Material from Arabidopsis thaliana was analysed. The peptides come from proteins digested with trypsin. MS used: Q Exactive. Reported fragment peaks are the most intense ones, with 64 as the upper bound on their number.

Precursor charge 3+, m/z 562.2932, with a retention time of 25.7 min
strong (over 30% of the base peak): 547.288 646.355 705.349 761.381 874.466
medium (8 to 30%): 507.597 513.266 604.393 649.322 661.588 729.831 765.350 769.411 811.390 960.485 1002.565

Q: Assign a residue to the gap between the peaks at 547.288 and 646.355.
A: Taking the difference yields 99.067, in agreement with valine (V), residue mass 99.068.

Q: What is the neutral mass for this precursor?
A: 1683.858 Da, i.e. (m/z − 1.00728) × 3.

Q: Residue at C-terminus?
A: Lysine (K).

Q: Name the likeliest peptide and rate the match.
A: FKDEYKIDVSQNAK [0.99]

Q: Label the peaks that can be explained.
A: y7 at 761.381, y12 2+ at 705.349, y8 at 874.466, y6 at 646.355, y5 at 547.288, y13 2+ at 769.411, y13 3+ at 513.266, b6 at 811.390, y9 at 1002.565